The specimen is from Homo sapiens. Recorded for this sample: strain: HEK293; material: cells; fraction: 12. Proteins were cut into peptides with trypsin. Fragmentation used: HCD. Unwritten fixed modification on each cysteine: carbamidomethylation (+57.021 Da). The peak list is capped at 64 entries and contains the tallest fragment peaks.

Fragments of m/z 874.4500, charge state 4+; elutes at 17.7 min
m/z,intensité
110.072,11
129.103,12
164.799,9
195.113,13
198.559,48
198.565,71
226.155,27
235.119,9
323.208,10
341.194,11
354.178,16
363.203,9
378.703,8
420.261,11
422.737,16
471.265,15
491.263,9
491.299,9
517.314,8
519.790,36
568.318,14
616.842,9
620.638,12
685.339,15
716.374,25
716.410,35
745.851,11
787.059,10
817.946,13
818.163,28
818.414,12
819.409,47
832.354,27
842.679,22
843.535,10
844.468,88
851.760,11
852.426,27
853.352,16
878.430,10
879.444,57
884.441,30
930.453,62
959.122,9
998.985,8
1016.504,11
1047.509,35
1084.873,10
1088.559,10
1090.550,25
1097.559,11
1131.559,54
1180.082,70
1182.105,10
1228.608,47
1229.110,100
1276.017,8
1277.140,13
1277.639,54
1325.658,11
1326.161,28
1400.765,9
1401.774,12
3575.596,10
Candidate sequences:
1. KPPPAPQQPPPPPAPHPQQHPQQHPQNQAHGK as its M+1 isotope: fairly confident
Modified residues: none
Molecular formula: C156H233N51O42
Share of listed intensity explained: 70%
Protein: Cytoskeleton-associated protein 4 (CKAP4, Q07065)
Residues whose order the peaks leave open: K1-P2, P6-Q7, P13-A14, P17-H20, P21-Q23, P25-A29, G31-K32
Fragment ions: 110.072: H immonium; 129.103: y1-H2O; 195.113: internal-PP; 226.155: b2; 235.119: internal-PH; 323.208: b3; 341.194: y3; 354.178: internal-PQQ; 363.203: internal-PPPA; 420.261: b4; 422.737: b8(2+); 471.265: b9(2+); 491.263: internal-PPAPQ; 491.299: b5; 519.790: b10(2+); 568.318: b11(2+); 616.842: b12(2+); 620.638: y16(3+); 685.339: y12(2+); 716.410: b7; 787.059: y21(3+); 817.946: b16(2+); 819.409: y22(3+); 844.468: b8; 851.760: y23(3+); 879.444: y8; 930.453: y16(2+); 998.985: y17(2+); 1016.504: y9; 1047.509: y18(2+); 1097.559: b30(3+); 1131.559: y20(2+); 1180.082: y21(2+); 1228.608: y22(2+); 1229.110: y22(2+)+i; 1277.140: y23(2+); 1277.639: y23(2+)+i; 1325.658: y24(2+); 1326.161: y24(2+)+i; 1400.765: b14; 1401.774: b14+i